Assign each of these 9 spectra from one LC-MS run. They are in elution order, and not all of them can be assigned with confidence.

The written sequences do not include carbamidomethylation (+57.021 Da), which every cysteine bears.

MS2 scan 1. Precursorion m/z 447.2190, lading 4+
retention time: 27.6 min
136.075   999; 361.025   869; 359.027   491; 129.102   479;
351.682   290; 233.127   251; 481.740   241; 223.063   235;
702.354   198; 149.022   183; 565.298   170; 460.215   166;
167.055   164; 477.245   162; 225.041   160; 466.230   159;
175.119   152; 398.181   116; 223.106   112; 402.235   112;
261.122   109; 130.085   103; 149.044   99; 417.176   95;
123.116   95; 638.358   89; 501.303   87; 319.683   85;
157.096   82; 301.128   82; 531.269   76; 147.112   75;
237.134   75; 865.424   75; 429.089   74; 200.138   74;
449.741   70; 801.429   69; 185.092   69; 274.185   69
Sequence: AKYNPSYPYHVTM(+15.99)AK 0.99
Error: -4.9 ppm; Backbone bonds with an ion: 8 of 14; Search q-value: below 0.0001; Neutral mass: 1784.847 Da; Order not fixed by the main ion series: A1-K2, Y3-N4, P5-Y7, T12-A14
Peaks accounted for:
- y1, 147.112
- y4, 466.230
- y5, 565.298
- y6, 702.354
- y6 2+, 351.682
- y7, 865.424
- y8 2+, 481.740
- b2, 200.138
- b4, 477.245
- y1-H2O, 129.102
- y1-NH3, 130.085
- y4-CH4SO, 402.235
- y5-CH4SO, 501.303
- y6-CH4SO, 638.358
- y6-CH4SO 2+, 319.683
- y8-CH4SO 2+, 449.741
- b4-NH3, 460.215
- int(PYH), 398.181
- imm(Y), 136.075

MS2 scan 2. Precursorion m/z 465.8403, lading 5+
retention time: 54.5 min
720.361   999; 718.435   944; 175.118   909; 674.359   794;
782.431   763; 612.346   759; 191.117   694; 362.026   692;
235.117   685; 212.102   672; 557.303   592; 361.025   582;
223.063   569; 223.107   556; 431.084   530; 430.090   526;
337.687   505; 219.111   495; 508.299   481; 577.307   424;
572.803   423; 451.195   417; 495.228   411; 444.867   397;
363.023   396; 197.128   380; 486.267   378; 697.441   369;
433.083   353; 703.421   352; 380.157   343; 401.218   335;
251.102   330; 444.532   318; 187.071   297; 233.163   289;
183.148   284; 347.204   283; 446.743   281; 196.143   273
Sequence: FALSYIGEDGKPHQPIM(+15.99)IHR 0.60; or none of these 0.40
Neutral mass: 2324.165 Da
Peaks accounted for:
- y1, 175.118
- y6, 782.431
- y9 2+, 572.803
- b2, 219.111
- y4-CH4SO, 508.299
- y6-CH4SO, 718.435
- b4-H2O, 401.218
- a2, 191.117

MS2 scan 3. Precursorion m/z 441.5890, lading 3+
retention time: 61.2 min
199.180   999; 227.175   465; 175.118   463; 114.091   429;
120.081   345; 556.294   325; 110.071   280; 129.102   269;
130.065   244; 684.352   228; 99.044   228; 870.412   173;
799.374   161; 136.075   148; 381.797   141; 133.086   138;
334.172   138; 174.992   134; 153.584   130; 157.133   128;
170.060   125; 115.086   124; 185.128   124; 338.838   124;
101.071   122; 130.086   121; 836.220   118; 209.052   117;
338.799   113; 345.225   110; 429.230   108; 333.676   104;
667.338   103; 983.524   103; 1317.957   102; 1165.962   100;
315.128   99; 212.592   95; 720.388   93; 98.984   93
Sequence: LLLLADQPFHR 0.99
Error: -4.1 ppm; Backbone bonds with an ion: 6 of 10; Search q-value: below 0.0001; Protein match: Putative Pytoene desaturase (NITMOv2_1425, A0A0K2GB88); Protein's organism: Nitrospira moscoviensis; Neutral mass: 1321.745 Da; Order not fixed by the main ion series: P8-H10
Peaks accounted for:
- y1, 175.118
- y4, 556.294
- y5, 684.352
- y6, 799.374
- y7, 870.412
- b2, 227.175
- y5-NH3 2+, 334.172
- a2, 199.180
- int(LA-CO), 157.133
- int(LA), 185.128
- int(ADQ), 315.128
- imm(Q), 101.071
- imm(H), 110.071
- imm(F), 120.081

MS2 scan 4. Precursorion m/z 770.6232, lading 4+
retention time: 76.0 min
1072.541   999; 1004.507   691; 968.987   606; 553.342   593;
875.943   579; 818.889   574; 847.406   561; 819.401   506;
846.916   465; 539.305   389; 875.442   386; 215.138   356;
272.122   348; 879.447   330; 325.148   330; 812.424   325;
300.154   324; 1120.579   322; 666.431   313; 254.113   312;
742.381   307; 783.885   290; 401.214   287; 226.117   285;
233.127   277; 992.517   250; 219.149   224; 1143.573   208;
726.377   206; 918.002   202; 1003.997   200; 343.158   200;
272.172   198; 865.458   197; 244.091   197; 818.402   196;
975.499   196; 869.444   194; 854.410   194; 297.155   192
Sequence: AVEQVGADVVATSCPACMIQLHNNLPER 0.90
Error: -1.6 ppm; Backbone bonds with an ion: 8 of 27; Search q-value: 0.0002; Protein match: D-lactate dehydrogenase (cytochrome) (NITMOv2_1866, A0A0K2GBE0); Protein's organism: Nitrospira moscoviensis; Neutral mass: 3078.464 Da; Order not fixed by the main ion series: A1-E3, Q4-V9, V10-C14, P15-I19, N23-L25, P26-R28
Peaks accounted for:
- y3, 401.214
- y6, 742.381
- y7, 879.447
- y8, 992.517
- y9, 1120.579
- y14 2+, 846.916
- b3, 300.154
- b9, 869.444
- y8-NH3, 975.499

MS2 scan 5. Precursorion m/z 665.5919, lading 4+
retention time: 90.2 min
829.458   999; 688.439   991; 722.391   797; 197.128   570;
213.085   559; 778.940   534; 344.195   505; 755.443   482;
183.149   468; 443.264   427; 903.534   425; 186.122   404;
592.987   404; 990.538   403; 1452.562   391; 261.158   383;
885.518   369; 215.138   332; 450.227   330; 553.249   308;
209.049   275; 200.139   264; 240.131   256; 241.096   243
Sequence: GKEITSPDAATAWADELNTPVFVVK 0.60; or none of these 0.40
Neutral mass: 2658.338 Da
Peaks accounted for:
- y6, 688.439
- y8, 903.534
- b2, 186.122
- b9 2+, 450.227
- y8-H2O, 885.518
- y8-H2O 2+, 443.264
- int(PVF), 344.195

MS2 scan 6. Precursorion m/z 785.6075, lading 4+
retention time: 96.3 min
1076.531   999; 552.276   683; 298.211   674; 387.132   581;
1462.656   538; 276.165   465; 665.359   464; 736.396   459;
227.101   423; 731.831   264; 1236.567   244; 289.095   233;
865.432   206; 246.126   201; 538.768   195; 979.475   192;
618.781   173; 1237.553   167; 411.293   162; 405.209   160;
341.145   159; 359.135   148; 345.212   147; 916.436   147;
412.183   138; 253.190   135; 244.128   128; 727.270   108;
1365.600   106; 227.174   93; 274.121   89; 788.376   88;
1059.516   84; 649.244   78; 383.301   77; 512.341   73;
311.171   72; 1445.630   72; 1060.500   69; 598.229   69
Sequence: ALLITDECISCGACLPECPNEAIFETR 0.99
Error: -3.9 ppm; Backbone bonds with an ion: 16 of 26; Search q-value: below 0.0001; Protein match: Putative ferredoxin-like protein YfhL (yfhL, A0A0K2GJ12); Protein's organism: Nitrospira moscoviensis; Neutral mass: 3138.401 Da; Order not fixed by the main ion series: A1-L3, D6-C8, I9-C14, T26-R27
Peaks accounted for:
- y2, 276.165
- y3, 405.209
- y4, 552.276
- y5, 665.359
- y6, 736.396
- y7, 865.432
- y8, 979.475
- y9, 1076.531
- y9 2+, 538.768
- y10, 1236.567
- y10 2+, 618.781
- y11, 1365.600
- y12, 1462.656
- y12 2+, 731.831
- y13 2+, 788.376
- b3, 298.211
- b4, 411.293
- b5, 512.341
- b8, 916.436
- y9-NH3, 1059.516
- y12-NH3, 1445.630
- a4, 383.301
- int(PE), 227.101
- int(LL), 227.174
- int(CI-CO), 246.126
- int(CI), 274.121
- int(CGA), 289.095
- int(PNE), 341.145
- int(PEC), 387.132
- int(PNEA), 412.183
- int(PECPN), 598.229
- int(PECPNE), 727.270

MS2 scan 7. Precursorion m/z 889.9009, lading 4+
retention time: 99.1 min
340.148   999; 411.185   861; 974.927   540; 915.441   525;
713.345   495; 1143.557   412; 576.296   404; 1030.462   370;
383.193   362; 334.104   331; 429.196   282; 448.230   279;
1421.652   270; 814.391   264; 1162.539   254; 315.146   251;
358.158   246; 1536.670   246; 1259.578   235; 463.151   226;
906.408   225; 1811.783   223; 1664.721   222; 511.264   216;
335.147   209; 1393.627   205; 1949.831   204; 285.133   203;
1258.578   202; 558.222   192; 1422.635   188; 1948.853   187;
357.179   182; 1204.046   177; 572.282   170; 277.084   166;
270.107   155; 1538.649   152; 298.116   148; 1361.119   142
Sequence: EIDAM(+15.99)PVWQM(+15.99)YLVHFQDYDLDTTHQICR 0.99
Error: -4.3 ppm; Backbone bonds with an ion: 17 of 27; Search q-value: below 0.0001; Protein match: Putative Nitrite oxidoreductase, alpha subunit (NITMOv2_4538, A0A0K2GJY5); Protein's organism: Nitrospira moscoviensis; Neutral mass: 3555.574 Da; Order not fixed by the main ion series: E1-D3, M5-M10, Y11-V13, C27-R28
Peaks accounted for:
- y2, 335.147
- y3, 448.230
- y4, 576.296
- y5, 713.345
- y5 2+, 357.179
- y6, 814.391
- y7, 915.441
- y8, 1030.462
- y9, 1143.557
- y9 2+, 572.282
- y10, 1258.578
- y11, 1421.652
- y12, 1536.670
- y13, 1664.721
- y14, 1811.783
- y14 2+, 906.408
- y15, 1948.853
- y15 2+, 974.927
- y18 2+, 1162.539
- b3, 358.158
- b4, 429.196
- b23 2+, 1422.635
- b3-H2O, 340.148
- b4-H2O, 411.185
- b5-H2O, 558.222
- int(HF), 285.133
- int(WQ), 315.146
- int(DAM(+15.99)), 334.104
- int(PVWQ), 511.264
- y10 M+1, 1259.578

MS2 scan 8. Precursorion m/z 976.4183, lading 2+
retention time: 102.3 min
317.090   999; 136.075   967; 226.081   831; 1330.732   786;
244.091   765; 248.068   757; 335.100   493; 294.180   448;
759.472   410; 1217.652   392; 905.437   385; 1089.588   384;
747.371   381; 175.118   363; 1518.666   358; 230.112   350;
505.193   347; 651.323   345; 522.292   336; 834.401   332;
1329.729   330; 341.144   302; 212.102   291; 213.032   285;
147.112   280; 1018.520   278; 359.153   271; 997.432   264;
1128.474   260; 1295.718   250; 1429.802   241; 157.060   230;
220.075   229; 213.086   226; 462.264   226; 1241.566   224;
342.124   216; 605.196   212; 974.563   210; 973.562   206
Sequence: SCSVGGYLMCWEEVFK 0.99
Error: -4.8 ppm; Backbone bonds with an ion: 9 of 15; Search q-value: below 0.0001; Protein match: Uncharacterized protein (NITMOv2_3585, A0A0K2GH91); Protein's organism: Nitrospira moscoviensis; Neutral mass: 1950.822 Da; Order not fixed by the main ion series: S1-C2, G5-Y7, C10-E12, E13-V14
Peaks accounted for:
- y1, 147.112
- y2, 294.180
- y4, 522.292
- y7, 997.432
- y8, 1128.474
- y9, 1241.566
- y12, 1518.666
- b2, 248.068
- b3, 335.100
- b3-H2O, 317.090
- a2, 220.075
- int(CWEE), 605.196
- imm(Y), 136.075

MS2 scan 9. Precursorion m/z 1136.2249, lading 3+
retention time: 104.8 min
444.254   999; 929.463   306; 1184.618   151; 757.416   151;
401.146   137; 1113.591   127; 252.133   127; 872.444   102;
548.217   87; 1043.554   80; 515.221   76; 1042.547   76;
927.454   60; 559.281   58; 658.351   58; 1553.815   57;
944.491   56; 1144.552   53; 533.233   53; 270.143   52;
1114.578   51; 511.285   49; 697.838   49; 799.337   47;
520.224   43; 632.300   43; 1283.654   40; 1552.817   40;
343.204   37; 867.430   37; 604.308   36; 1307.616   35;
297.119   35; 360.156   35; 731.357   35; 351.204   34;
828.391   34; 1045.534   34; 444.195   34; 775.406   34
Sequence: EGQFAVVNVEAYPGMDFPATVAAIGDVVDPATR 0.90
Error: -0.7 ppm; Backbone bonds with an ion: 14 of 32; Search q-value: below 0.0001; Protein match: Putative Acriflavine resistance protein A (NITMOv2_2411, A0A0K2GCZ0); Protein's organism: Nitrospira moscoviensis; Neutral mass: 3405.653 Da; Order not fixed by the main ion series: E1-A5, V7-A11, P13-F17, P18-V21, P30-R33
Peaks accounted for:
- y4, 444.254
- y5, 559.281
- y6, 658.351
- y7, 757.416
- y8, 872.444
- y9, 929.463
- y10, 1042.547
- y11, 1113.591
- y12, 1184.618
- y16, 1552.817
- b5, 533.233
- b6, 632.300
- b11, 1144.552
- b12, 1307.616
- b3-H2O, 297.119
- b5-H2O, 515.221
- b8-NH3, 828.391
- b9-NH3, 927.454
- a6, 604.308
- int(PAT-H2O), 252.133
- int(PAT), 270.143
- int(DFP), 360.156
- int(PGMD), 401.146
- int(PATVAA), 511.285
- int(PGMDF), 548.217
- y10 M+1, 1043.554
- y16 M+1, 1553.815

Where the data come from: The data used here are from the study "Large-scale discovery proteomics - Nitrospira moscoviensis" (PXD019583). Sample origin: Nitrospira moscoviensis. Sample details: run type: fraction series; strain: M-1; genome: NZ_CP011801.1; material: cells; medium: NOB mineral salts medium with nitrite; setting: membrane bioreactor, steady state; extract: soluble protein fraction, high pH reversed-phase fractionated; fraction: high pH fraction 6. The digesting enzyme was trypsin. Acquisition was done on Q Exactive.